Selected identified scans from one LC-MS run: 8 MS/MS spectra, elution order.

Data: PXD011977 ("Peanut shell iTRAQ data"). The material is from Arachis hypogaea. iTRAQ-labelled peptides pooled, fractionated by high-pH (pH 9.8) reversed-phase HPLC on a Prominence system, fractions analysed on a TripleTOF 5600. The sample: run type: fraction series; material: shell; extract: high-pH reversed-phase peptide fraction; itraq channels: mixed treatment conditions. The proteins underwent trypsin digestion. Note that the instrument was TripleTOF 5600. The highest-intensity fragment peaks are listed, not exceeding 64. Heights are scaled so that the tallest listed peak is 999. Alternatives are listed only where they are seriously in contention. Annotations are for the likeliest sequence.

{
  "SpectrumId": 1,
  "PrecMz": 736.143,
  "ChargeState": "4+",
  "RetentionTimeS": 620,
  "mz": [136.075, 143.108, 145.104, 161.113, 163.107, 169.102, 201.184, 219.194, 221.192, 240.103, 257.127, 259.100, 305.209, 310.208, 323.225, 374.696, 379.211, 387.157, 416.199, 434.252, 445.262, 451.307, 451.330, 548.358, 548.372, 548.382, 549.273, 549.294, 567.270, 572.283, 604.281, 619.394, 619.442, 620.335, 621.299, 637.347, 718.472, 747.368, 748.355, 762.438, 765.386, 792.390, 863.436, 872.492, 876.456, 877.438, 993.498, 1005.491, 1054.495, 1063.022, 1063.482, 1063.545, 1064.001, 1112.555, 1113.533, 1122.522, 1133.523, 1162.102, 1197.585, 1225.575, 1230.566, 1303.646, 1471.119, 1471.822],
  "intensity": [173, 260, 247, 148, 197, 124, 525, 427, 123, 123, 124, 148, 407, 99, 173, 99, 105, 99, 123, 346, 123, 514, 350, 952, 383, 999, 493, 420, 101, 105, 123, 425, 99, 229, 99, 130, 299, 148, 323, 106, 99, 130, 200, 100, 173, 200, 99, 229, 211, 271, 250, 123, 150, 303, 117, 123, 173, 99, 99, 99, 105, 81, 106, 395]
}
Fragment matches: 451.307 = y_1; 548.372 = y_2; 619.394 = y_3; 310.208 = y_3^2+; 718.472 = y_4; 434.252 = b_1; 549.273 = b_2; 1133.523 = b_7; 1005.491 = b_12^2+; 1063.022 = b_13^2+; 1112.555 = b_14^2+; 1162.102 = b_15^2+; 1197.585 = b_16^2+; 1054.495 = b_13-17^2+; 305.209 = intact tag
Top candidate: [+304.2054]-EDAQQQEEAK[+304.2054]EDDVVAPK[+304.2054] 0.90
Monoisotopic mass: 2940.5444 Da; Bond coverage: 9 of 17; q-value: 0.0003; Protein: Protein DCL (Ahy_B06g085710, A0A444YVE1); Organism: Arachis hypogaea; Neutral mass: 2940.543 Da

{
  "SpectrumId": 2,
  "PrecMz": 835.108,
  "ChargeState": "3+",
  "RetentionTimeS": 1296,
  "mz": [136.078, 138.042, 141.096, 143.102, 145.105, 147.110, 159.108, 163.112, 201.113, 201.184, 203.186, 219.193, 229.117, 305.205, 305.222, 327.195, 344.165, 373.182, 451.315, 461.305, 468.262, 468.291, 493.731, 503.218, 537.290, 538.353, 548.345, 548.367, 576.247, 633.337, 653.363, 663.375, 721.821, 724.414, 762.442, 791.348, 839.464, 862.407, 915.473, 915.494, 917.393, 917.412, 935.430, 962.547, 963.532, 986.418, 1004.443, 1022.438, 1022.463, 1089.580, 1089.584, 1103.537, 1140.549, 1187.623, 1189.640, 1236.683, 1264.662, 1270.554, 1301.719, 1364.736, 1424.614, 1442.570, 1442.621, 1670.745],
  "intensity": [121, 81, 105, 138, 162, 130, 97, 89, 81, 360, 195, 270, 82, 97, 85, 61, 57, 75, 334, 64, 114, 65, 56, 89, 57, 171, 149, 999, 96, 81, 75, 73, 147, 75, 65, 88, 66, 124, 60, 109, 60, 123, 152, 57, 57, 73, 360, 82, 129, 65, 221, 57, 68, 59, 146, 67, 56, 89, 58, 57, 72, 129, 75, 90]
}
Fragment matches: 451.315 = y_1; 538.353 = y_2; 1140.549 = y_8; 915.494 = b_5; 1264.662 = b_7; 136.078 = immonium Y
Top candidate: [+304.2054]-MRPPEYWVEDDGSVSK[+304.2054] 0.90
Monoisotopic mass: 2502.2674 Da; Bond coverage: 5 of 15; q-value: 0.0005; Neutral mass: 2502.302 Da

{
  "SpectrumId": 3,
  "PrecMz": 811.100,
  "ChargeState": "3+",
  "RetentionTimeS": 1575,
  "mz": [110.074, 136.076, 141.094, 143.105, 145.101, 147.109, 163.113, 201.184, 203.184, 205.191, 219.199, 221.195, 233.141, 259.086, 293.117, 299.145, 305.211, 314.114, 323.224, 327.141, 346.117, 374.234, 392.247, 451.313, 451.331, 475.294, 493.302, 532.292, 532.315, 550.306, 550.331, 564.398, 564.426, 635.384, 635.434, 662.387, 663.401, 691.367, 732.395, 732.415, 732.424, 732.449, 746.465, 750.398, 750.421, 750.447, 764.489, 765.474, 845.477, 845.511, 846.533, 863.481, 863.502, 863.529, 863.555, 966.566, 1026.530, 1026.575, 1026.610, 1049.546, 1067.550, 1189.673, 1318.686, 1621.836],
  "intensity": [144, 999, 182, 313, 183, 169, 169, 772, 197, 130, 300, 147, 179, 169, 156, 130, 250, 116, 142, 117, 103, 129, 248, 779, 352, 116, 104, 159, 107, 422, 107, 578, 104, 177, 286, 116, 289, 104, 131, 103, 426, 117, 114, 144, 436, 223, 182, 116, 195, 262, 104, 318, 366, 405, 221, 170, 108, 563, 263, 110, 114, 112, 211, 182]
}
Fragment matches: 451.313 = y_1; 564.398 = y_2; 635.434 = y_3; 764.489 = y_4; 392.247 = b_1; 550.306 = b_3; 663.401 = b_4; 750.421 = b_5; 863.502 = b_6; 1026.575 = b_7; 1318.686 = b_9; 746.465 = y_4-18; 374.234 = y_4-17^2+; 532.292 = b_3-18; 732.415 = b_5-18; 845.511 = b_6-18; 136.076 = immonium Y; 305.211 = intact tag
Top candidate: [+304.2054]-STGISLYYEM[+15.9949]SDEALK[+304.2054] 0.99
Monoisotopic mass: 2430.2450 Da; Bond coverage: 11 of 15; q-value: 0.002; Neutral mass: 2430.278 Da

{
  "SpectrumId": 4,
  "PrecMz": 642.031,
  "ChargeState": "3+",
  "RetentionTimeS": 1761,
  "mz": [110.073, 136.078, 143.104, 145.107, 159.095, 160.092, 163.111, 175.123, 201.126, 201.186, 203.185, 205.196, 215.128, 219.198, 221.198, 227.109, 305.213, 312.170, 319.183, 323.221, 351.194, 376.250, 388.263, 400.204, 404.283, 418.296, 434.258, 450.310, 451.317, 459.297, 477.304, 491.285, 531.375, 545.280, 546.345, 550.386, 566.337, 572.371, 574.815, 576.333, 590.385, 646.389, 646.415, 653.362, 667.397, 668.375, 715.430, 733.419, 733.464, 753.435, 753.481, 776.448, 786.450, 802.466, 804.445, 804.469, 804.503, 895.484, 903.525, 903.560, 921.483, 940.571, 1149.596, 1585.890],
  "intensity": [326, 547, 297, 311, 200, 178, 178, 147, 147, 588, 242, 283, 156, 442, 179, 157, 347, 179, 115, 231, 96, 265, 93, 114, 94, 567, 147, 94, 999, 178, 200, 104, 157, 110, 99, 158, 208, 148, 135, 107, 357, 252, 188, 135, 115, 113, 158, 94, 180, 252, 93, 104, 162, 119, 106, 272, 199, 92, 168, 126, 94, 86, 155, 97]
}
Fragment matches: 451.317 = y_1; 550.386 = y_2; 418.296 = b_1; 531.375 = b_2; 646.415 = b_3; 804.469 = b_5; 903.560 = b_6; 776.448 = y_4-17; 715.430 = b_4-18; 305.213 = intact tag
Top candidate: [+304.2054]-LIDSAVLDENVK[+304.2054] 0.99
Monoisotopic mass: 1923.1138 Da; Bond coverage: 7 of 11; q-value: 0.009; Neutral mass: 1923.071 Da

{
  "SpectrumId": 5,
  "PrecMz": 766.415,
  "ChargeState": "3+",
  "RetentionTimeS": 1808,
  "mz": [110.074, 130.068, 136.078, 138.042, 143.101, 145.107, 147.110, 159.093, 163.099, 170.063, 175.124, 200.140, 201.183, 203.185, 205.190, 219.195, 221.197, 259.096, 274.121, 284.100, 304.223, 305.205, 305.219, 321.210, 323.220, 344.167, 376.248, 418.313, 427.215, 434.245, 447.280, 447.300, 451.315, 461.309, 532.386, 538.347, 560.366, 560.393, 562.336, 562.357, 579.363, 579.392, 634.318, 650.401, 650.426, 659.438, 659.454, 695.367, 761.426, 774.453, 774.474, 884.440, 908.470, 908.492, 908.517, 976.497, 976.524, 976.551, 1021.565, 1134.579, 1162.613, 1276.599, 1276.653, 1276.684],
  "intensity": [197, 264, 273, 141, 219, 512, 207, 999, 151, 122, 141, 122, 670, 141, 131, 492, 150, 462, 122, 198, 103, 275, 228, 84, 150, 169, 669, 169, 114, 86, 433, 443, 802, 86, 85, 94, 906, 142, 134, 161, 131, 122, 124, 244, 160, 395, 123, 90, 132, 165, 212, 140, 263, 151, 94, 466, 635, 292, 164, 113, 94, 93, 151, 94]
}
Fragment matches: 451.315 = y_1; 650.426 = y_3; 908.492 = y_5; 1021.565 = y_6; 376.248 = b_1; 447.280 = b_2; 560.366 = b_3; 659.438 = b_4; 774.474 = b_5; 976.524 = b_7; 1162.613 = b_8; 1276.653 = b_9; 562.357 = y_2-17; 532.386 = a_3; 159.093 = immonium W
Top candidate: [+304.2054]-AALVDSDWNIEEAQK[+304.2054] 0.99
Monoisotopic mass: 2296.2160 Da; Bond coverage: 11 of 14; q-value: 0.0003; Protein: Elongation factor Ts, mitochondrial (EFTS, A0A444YYV6); Organism: Arachis hypogaea; Neutral mass: 2296.223 Da

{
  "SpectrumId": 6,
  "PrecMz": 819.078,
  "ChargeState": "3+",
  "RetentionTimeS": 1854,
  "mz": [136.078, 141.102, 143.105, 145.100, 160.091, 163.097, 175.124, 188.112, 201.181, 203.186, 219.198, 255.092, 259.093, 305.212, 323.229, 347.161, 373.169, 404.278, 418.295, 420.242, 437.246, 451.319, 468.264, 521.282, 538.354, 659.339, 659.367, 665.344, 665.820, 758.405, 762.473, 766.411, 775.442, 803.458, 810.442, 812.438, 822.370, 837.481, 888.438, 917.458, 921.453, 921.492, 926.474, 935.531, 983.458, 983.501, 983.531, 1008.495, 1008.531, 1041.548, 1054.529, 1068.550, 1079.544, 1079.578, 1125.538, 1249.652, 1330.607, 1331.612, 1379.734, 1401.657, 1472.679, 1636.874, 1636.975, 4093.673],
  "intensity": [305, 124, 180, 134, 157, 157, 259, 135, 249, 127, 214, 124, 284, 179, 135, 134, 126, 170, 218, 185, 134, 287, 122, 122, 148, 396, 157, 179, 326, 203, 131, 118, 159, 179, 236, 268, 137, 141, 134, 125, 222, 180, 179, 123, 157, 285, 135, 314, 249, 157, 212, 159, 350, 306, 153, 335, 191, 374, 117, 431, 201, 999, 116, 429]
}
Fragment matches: 437.246 = y_3; 812.438 = y_6; 926.474 = y_7; 983.501 = y_8; 1054.529 = y_9; 1330.607 = b_8; 665.820 = b_8^2+; 1401.657 = b_9; 1472.679 = b_10; 822.370 = b_12^2+; 888.438 = b_5-17; 136.078 = immonium Y; 305.212 = intact tag
Top candidate: [+304.2054]-EREEGYFDAAGNFVEYVR 0.90
Monoisotopic mass: 2454.1759 Da; Bond coverage: 6 of 17; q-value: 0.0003; Protein: OCRE domain-containing protein (Ahy_B10g101263, A0A444WZ41); Organism: Arachis hypogaea; Neutral mass: 2454.212 Da

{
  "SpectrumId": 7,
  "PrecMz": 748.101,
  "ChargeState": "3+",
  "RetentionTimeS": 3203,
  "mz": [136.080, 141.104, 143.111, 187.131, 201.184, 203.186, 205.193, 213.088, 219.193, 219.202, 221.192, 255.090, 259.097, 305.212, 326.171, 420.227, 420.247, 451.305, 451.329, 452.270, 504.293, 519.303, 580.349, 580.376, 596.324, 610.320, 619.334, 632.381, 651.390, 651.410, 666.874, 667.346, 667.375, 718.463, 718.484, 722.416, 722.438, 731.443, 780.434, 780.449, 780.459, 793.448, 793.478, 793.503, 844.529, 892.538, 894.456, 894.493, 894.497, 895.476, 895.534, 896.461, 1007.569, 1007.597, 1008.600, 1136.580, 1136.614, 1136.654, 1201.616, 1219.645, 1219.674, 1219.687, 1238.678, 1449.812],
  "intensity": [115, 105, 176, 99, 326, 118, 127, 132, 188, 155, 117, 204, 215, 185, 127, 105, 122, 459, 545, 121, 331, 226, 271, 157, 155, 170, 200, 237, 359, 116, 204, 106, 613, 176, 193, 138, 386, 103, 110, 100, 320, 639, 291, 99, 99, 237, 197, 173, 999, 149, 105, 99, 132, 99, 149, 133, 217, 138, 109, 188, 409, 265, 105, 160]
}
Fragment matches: 651.390 = y_3; 722.438 = y_4; 793.478 = y_5; 892.538 = y_6; 596.324 = b_3; 667.375 = b_4; 780.459 = b_5; 894.497 = b_6; 1007.569 = b_7; 1136.614 = b_8; 1449.812 = b_11; 1219.674 = b_9-18; 305.212 = intact tag
Top candidate: [+304.2054]-FGSALNIETLVAAAEK[+304.2054] 0.99
Monoisotopic mass: 2241.2830 Da; Bond coverage: 10 of 15; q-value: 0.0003; Neutral mass: 2241.281 Da

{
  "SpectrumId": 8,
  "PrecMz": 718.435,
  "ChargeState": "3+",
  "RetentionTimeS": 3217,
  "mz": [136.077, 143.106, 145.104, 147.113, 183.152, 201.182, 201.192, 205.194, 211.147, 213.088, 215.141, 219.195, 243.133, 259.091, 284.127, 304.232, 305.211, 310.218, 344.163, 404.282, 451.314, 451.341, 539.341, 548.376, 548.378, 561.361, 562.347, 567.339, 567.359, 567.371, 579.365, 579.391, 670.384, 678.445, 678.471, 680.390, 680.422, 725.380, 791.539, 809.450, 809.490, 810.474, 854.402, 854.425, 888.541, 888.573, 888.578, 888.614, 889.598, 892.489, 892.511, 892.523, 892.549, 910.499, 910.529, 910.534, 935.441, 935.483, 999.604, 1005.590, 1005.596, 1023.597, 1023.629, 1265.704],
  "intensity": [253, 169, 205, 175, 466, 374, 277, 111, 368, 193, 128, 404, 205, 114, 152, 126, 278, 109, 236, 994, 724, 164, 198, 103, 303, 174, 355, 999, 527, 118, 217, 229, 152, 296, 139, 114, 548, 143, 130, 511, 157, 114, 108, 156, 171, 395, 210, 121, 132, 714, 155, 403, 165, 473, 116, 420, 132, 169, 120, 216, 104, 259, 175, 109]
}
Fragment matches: 451.314 = y_1; 579.365 = y_2; 678.445 = y_3; 791.539 = y_4; 888.578 = y_5; 404.282 = b_1; 567.339 = b_2; 680.422 = b_3; 910.529 = b_5; 1023.597 = b_6; 1265.704 = b_8; 561.361 = y_2-18; 562.347 = y_2-17; 999.604 = y_6-18; 892.511 = b_5-18; 1005.590 = b_6-18; 539.341 = a_2; 136.077 = immonium Y; 305.211 = intact tag
Top candidate: [+304.2054]-VYIETILEPLVQK[+304.2054] 0.99
Monoisotopic mass: 2152.2969 Da; Bond coverage: 10 of 12; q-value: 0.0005; Neutral mass: 2152.283 Da